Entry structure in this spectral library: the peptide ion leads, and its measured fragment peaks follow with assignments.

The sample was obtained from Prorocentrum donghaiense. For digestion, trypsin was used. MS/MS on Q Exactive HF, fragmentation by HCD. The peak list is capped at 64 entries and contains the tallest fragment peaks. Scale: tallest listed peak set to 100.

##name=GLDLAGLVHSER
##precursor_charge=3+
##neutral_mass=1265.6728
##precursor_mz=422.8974
mz	Height (%)	assignment
100.271	2
102.055	3	imm E
104.053	3
110.071	14	imm H
120.081	4
129.102	13
130.086	3
136.076	2
138.174	2
143.118	100	a2
147.112	2
157.133	3
171.112	22	b2
175.118	17	y1
183.113	3
185.163	2
187.107	3
201.123	46	LD-CO internal
229.118	19	LD internal
232.141	2
237.134	3	VH internal
242.148	13	LAG internal
286.140	11	b3
290.703	2
304.359	4
304.398	5
310.866	2
327.240	2
357.178	3	DLAG internal
391.194	12	y3
412.365	2
528.251	27	y4
627.318	16	y5
628.330	3
740.400	2	y6
797.422	14	y7
868.464	16	y8
Confidence: 99%

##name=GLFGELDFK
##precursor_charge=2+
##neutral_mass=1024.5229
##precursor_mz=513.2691
mz	Height (%)	assignment
101.071	2
102.055	4	imm E
103.054	4
104.053	2
110.071	6
120.081	100	imm F
129.102	11	y1-H2O
130.086	5	y1-NH3
132.081	2
133.061	2
136.075	2
143.118	63	a2
147.112	11	y1
159.077	1	GE-CO internal
159.092	2
171.112	12	b2
175.119	4
177.101	4	FG-CO internal
183.112	1
187.071	5	GE internal
197.128	2
201.123	3	LD-CO internal
205.097	7	FG internal
215.139	1
225.123	2
229.118	2	LD internal
235.107	2
273.160	2
276.173	3
294.180	28	y2
300.152	3	GEL internal
304.387	1
334.138	6	FGE internal
409.207	8	y3
415.183	4	GELD internal
449.165	2
522.290	7	y4
534.253	2
562.247	4
651.331	6	y5
708.355	25	y6
855.422	16	y7
Confidence: 99%

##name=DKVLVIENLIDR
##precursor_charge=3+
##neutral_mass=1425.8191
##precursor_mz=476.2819
mz	Height (%)	assignment
102.055	48	imm E
104.053	4
120.081	80
129.102	33
130.086	14
136.075	56
147.112	18
150.057	4
158.092	5	y1-NH3
159.112	6
167.080	5
171.148	4
175.119	100	y1
183.112	6
185.165	29	VL-CO internal
187.107	6
197.128	12
199.180	5
200.138	11
201.123	23	ID-CO internal
213.159	23	VL internal
215.138	14	IE-CO internal
226.080	6	EN-H2O internal
226.117	10	b2-H2O
229.118	5	ID internal
235.143	14
243.133	14	IE internal
244.092	11	EN internal
244.128	16	b2
256.165	5
260.195	5
273.119	17	y2-NH3
290.145	45	y2
293.111	21
312.226	6	VLV internal
315.202	5	a3
325.185	14	b3-H2O
343.195	18	b3
357.173	5	IEN internal
358.208	6
364.148	12
403.230	86	y3
407.228	12
440.321	5	KVLV internal
442.267	6
456.281	32	b4
468.315	16
516.318	25	y4
527.351	6	a5
538.329	4	b5-NH3
555.350	52	b5
582.294	11
613.326	15	y5-NH3
630.355	44	y5
643.335	4
668.427	13	b6
688.421	6
724.357	5
741.386	11	y6-H2O
742.376	28	y6-NH3
743.370	6
759.396	31	y6
770.364	6
872.475	5	y7
Confidence: 99%

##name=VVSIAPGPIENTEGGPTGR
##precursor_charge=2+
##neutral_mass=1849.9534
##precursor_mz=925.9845
mz	Height (%)	assignment
127.086	2	PG-CO internal
147.112	2
153.511	4
153.526	2
153.624	2
155.081	7	PG internal
171.112	6
171.149	19	a2
173.128	17	SI-CO internal
175.119	3	y1
183.149	6
185.128	2	IA internal
187.107	4	VS internal
199.144	24	b2
201.123	16	SI internal
225.159	4
232.140	4	y2
240.170	3
254.150	2	SIA-H2O internal
268.133	2
268.165	37	b3-H2O
270.180	4
272.160	23	SIA internal
282.180	11	IAP internal
286.176	27	b3
300.190	6	VSI internal
304.367	2
310.176	2
312.190	3
326.207	2
337.222	7
339.201	12	IAPG internal
343.233	8
353.212	8
353.261	6
357.212	4
365.218	6	PGPI internal
371.224	27
371.265	4
381.250	22	b4-H2O
399.268	6
424.290	2
425.278	3
430.240	4	y4
442.301	5	a5
452.286	5	b5-H2O
470.296	5	b5
487.260	3	y5
494.262	4	PGPIE internal
544.282	15	y6
673.325	5	y7
691.340	8	y14++
774.374	7	y8
888.414	13	y9
1017.447	13
1130.542	2	y11
1227.589	12	y12
1284.622	12	y13
1363.661	1	y14-H2O
1364.633	4	y14-NH3
1381.667	100	y14
1382.275	2
1452.706	14	y15
1653.816	1
Confidence: 99%

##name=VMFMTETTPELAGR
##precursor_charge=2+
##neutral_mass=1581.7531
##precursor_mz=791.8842
mz	Height (%)	assignment
101.071	4
102.056	3	imm E
104.054	13	imm M
110.064	4
110.071	26
115.087	3
117.103	6
120.081	51	imm F
129.102	67
130.087	6
136.076	17
147.113	13
155.117	42
159.092	4
175.119	22	y1
185.165	28
197.129	3
201.123	6
203.120	80	a2
213.087	4
213.159	20
228.133	19
231.116	100	b2
231.140	4
232.141	10	y2
240.133	29
248.162	14
251.121	34	MF-CO internal
256.167	12
258.146	5
270.181	27
279.115	20	MF internal
303.178	10	y3
304.368	5
311.171	4
329.183	5
333.163	12
341.255	16
362.152	11	FMT-H2O internal
366.174	4
369.250	11
378.184	35	b3
380.165	4	FMT internal
416.262	14	y4
430.275	5
461.221	5
561.288	11
592.252	4
642.355	57	y6
678.398	4
743.401	26	y7
749.434	6
844.451	49	y8
927.486	10
973.494	31	y9
1011.523	4
1014.515	14
1056.540	4	y10-H2O
1074.541	66	y10
1115.556	17
1125.598	4
1205.580	35	y11
1214.620	12
1352.660	25	y12
Confidence: 99%

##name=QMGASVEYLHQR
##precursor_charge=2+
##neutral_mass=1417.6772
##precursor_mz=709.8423
mz	Height (%)	assignment
101.071	24	a1
110.071	25	imm H
120.081	10
129.066	8	GA internal
129.102	36
136.075	9	imm Y
147.113	14
157.134	7
159.112	11	SV-CO internal
166.061	13
166.097	8
167.081	58
175.119	54	y1
184.108	83
185.128	7
187.107	10	SV internal
198.087	15	GAS-H2O internal
200.139	8
209.139	7
214.100	48
216.097	12	GAS internal
220.107	15
226.117	10
232.111	43	a2
237.134	59
242.095	32	b2-H2O
243.079	34	b2-NH3
249.160	9
260.106	27	b2
272.105	11
299.116	16	b3-H2O
300.100	50	b3-NH3
303.177	45	y2
316.150	9	SVE internal
317.127	16	b3
343.142	29
358.206	9
370.155	18	b4-H2O
371.137	31	b4-NH3
384.201	32
423.209	11
440.158	31
440.234	61	y3
457.183	8	b5-H2O
458.169	24	b5-NH3
471.231	7
503.263	15
539.226	18
553.320	41	y4
666.330	13
686.284	9	b7-NH3
692.329	12
700.844	14	precursor-H2O++
716.383	69	y5
718.371	11
719.373	13
827.411	9	y6-H2O
832.451	8
845.423	100	y6
944.493	40	y7
1031.525	67	y8
1102.566	19	y9
1159.582	91	y10
1290.613	10	y11
Confidence: 99%